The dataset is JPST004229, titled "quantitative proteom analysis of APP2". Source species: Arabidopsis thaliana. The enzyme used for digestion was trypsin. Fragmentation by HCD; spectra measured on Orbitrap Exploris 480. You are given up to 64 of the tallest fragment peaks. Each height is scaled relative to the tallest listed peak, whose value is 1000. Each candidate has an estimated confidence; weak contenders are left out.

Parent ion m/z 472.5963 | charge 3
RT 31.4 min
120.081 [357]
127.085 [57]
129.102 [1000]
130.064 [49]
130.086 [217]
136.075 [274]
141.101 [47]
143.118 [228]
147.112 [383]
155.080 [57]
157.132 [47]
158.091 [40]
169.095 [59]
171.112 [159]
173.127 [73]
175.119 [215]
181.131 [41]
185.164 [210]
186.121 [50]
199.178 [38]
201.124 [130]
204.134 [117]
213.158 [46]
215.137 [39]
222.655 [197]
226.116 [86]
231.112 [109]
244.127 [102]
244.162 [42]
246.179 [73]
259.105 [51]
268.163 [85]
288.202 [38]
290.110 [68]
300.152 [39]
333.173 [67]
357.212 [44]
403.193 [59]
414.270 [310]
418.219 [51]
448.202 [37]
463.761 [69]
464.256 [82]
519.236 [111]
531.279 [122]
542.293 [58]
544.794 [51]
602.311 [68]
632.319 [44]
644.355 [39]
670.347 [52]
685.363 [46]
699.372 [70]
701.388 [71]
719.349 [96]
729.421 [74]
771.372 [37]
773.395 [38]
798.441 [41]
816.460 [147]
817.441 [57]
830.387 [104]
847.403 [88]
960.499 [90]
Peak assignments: 147.112: y1 +K; 204.134: y2 +G; 333.173: y3 +E; 448.202: y4 +D; 519.236: y5 +A; 632.319: y6 +L; 719.349: y7 +S; 847.403: y8 +Q; 960.499: y9 +I; 544.794: y10++ +K; 602.311: y11++ +D; 213.158: b2 +VI; 542.293: b10++; 129.102: y1-H2O; 130.086: y1-NH3; 186.121: y2-H2O; 830.387: y8-NH3; 185.164: a2; 300.152: int LAD; 357.212: int IDK
ID: VIDKIQSLADEGK [99%]
Mods: none; Explained intensity: 41%; Cleavages seen: 11 of 12; Precursor neutral mass: 1414.767 Da